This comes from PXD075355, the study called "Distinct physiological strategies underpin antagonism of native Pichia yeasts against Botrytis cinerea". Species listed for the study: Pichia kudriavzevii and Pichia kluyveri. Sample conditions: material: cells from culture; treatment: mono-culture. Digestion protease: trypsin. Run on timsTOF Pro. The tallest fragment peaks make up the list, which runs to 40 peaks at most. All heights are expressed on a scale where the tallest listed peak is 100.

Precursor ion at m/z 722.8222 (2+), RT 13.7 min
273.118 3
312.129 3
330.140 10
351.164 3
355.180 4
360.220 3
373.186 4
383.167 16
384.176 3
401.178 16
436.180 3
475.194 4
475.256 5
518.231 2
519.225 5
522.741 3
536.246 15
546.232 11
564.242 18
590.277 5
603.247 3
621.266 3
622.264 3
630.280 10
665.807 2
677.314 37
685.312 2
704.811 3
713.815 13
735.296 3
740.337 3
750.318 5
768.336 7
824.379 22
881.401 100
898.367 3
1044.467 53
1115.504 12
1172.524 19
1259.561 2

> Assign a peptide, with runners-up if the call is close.
GGASGAYGFSDDAAAK
Assignment confidence: 0.99

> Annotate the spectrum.
y(4) 360.220, y(5) 475.256, y(6) 590.277, y(7) 677.314, y(8) 824.379, y(9) 881.401, y(10) 1044.467, y(10)^2 522.741, y(11) 1115.504, y(12) 1172.524, y(13) 1259.561, y(13)^2 630.280, y(14)^2 665.807, b(4) 273.118, b(5) 330.140, b(6) 401.178, b(7) 564.242, b(8) 621.266, b(9) 768.336, y(15)-H2O^2 685.312, b(5)-H2O 312.129, b(6)-H2O 383.167, b(7)-H2O 546.232, b(8)-H2O 603.247, b(9)-H2O 750.318, a(6) 373.186, a(7) 536.246, a(9) 740.337, parent-H2O^2 713.815

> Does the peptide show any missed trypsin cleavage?
Zero.

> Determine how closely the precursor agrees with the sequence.
The computed m/z is 722.8206; the error is therefore +2.2 ppm.

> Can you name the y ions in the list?
y4, y5, y6, y7, y8, y9, y10, y11, y12, y13 and y14.